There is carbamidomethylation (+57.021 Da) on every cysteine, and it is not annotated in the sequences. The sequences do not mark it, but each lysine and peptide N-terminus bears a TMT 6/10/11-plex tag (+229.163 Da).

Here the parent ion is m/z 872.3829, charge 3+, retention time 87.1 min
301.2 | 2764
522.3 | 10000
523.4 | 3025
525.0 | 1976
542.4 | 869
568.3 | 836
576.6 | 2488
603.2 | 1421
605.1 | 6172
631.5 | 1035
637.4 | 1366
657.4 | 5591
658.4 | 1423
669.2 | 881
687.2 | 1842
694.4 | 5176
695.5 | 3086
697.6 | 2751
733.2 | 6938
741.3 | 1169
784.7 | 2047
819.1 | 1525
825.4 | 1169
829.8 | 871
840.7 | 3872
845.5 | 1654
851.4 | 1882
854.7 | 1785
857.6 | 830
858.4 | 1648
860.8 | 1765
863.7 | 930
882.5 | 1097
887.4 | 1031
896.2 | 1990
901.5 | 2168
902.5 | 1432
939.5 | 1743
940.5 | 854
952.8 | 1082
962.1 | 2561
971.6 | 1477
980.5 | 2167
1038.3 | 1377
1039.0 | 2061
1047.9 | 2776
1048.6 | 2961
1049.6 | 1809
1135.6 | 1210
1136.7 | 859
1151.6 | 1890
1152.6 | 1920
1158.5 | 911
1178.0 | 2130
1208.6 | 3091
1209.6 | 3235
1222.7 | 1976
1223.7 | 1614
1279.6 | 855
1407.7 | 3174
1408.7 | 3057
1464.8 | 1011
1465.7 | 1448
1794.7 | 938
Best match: APGSDPFM[Oxidation]SSGQGPN[Deamidated]GGMGDPYSR
Match probability: 95%
Calculated mass: 2614.1267 Da
Precursor mass error: +0.1 ppm
Explained intensity: 69%
Protein match: AT-rich interactive domain-containing protein 1A (ARID1A, O14497)
Species: Homo sapiens
Measured neutral mass: 2614.127 Da
Order not shown by the fragments: P2-S4, P6-F7, P14-N15, P21-Y22, S23-R24
Fragment matches:
| m/z | ion |
|---|---|
| 301.2 | b1+ |
| 522.3 | y4+ |
| 523.4 | y4+ isotope |
| 525.0 | b8++ |
| 542.4 | b4+ |
| 576.6 | y11++ |
| 605.1 | y12++ |
| 637.4 | y5+ |
| 657.4 | b5+ |
| 658.4 | b5+ isotope |
| 669.2 | y13++ |
| 694.4 | y6+ |
| 695.5 | y6+ isotope |
| 697.6 | y14++ |
| 733.2 | b13++ |
| 784.7 | y16++ |
| 825.4 | y7+ |
| 882.5 | y8+ |
| 896.2 | b17++ |
| 901.5 | b7+ |
| 902.5 | b7+ isotope |
| 939.5 | y9+ |
| 940.5 | y9+ isotope |
| 1047.9 | b20++ |
| 1048.6 | b8+ |
| 1049.6 | b8+ isotope |
| 1135.6 | b9+ |
| 1136.7 | b9+ isotope |
| 1151.6 | y11+ |
| 1178.0 | b22++ |
| 1208.6 | y12+ |
| 1222.7 | b10+ |
| 1223.7 | b10+ isotope |
| 1279.6 | b11+ |
| 1407.7 | b12+ |
| 1408.7 | b12+ isotope |
| 1464.8 | b13+ |

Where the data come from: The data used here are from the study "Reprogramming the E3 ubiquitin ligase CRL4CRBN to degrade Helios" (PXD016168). Species sampled: Homo sapiens. The sample: run type: fraction series; strain: Jurkat; material: cells; health: T-cell acute lymphoblastic leukemia cell line; time: 4 hours; tmt channels: vehicle (DMSO) x3, ALV1 1 µM, ALV2 1 µM; fraction: 15. The digest was prepared with trypsin. Instrument and fragmentation method: Orbitrap Fusion Lumos, CID. Fragment tolerance: 0.5 m/z.